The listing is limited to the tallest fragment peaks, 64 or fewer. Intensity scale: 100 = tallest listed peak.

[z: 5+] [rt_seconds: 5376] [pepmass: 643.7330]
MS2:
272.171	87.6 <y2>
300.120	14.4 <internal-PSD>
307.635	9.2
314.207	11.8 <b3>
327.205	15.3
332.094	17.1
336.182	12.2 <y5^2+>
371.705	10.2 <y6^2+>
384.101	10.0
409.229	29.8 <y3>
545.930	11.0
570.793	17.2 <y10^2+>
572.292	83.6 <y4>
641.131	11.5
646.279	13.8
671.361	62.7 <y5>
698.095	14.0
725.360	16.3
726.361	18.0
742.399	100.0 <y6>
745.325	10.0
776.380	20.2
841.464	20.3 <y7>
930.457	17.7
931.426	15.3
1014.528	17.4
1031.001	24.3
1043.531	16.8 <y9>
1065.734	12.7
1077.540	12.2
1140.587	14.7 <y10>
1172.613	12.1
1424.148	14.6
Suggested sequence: LSILTRPVDC(cam)SDC(cam)KVKTTPSDVAVYHPR (0.90)
Mods: carbamidomethylation on C10 and carbamidomethylation on C13 | Formula: C138H228N40O44S2 | Theoretical neutral mass: 3213.6275 Da | Bonds covered: 9 of 27 | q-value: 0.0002 | Source protein: Uncharacterized protein (C3747_211g30, A0A2V2VUA8) | Protein positions: 152-179 | Residues whose order the peaks leave open: L1-I3, L4-T18, S20-D21, P27-R28

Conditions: Species in the dataset: Leishmania tarentolae and Trypanosoma cruzi cruzi. Digestion: trypsin. Tandem mass spectra were obtained on Q Exactive.